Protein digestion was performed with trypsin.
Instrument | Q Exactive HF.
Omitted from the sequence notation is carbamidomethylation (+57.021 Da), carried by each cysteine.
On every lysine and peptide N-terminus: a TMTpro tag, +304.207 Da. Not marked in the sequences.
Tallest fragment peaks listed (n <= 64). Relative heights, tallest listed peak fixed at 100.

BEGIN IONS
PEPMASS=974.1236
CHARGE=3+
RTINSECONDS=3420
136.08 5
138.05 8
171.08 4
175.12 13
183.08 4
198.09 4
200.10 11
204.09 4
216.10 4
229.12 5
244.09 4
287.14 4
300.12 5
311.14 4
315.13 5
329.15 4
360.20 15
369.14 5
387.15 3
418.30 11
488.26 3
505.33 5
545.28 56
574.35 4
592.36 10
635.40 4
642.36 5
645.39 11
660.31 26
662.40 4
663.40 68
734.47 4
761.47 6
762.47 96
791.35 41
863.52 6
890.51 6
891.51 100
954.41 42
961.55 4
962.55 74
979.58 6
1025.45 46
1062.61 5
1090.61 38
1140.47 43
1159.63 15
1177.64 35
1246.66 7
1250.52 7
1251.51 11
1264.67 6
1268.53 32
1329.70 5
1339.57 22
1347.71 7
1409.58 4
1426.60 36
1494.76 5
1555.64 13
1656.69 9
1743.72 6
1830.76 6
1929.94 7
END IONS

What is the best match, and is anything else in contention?
LSSAVEAQSSTESAQDAYMDGQGQR
Estimated probability: 99%

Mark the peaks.
175.12 is y1, 360.20 is y3, 488.26 is y4, 545.28 is y5, 660.31 is y6, 791.35 is y7, 954.41 is y8, 1025.45 is y9, 1140.47 is y10, 1268.53 is y11, 1339.57 is y12, 1426.60 is y13, 1555.64 is y14, 1656.69 is y15, 1743.72 is y16, 1830.76 is y17, 418.30 is b1, 505.33 is b2, 592.36 is b3, 663.40 is b4, 762.47 is b5, 891.51 is b6, 962.55 is b7, 1090.61 is b8, 1177.64 is b9, 1264.67 is b10, 1494.76 is b12, 1250.52 is y11-H2O, 1251.51 is y11-NH3, 1409.58 is y13-NH3, 574.35 is b3-H2O, 645.39 is b4-H2O, 1159.63 is b9-H2O, 1246.66 is b10-H2O, 1347.71 is b11-H2O, 635.40 is a4, 734.47 is a5, 863.52 is a6, 1062.61 is a8, 198.09 is internal-QS-H2O, 200.10 is internal-AQ, 216.10 is internal-QS, 229.12 is internal-VE, 244.09 is internal-QD, 287.14 is internal-AQS, 311.14 is internal-EAQ-H2O, 315.13 is internal-AQD, 329.15 is internal-EAQ, 136.08 is Imm-Y

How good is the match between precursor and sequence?
Compared with the calculated m/z (974.1232), the error amounts to +0.4 ppm.

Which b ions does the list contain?
b1, b2, b3, b4, b5, b6, b7, b8, b9, b10 and b12.

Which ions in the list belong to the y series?
y1, y3, y4, y5, y6, y7, y8, y9, y10, y11, y12, y13, y14, y15, y16 and y17.

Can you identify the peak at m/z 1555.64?
The m/z 1555.64 peak is y14, meaning the last 14 residues (ESAQDAYMDGQGQR), charge 1+.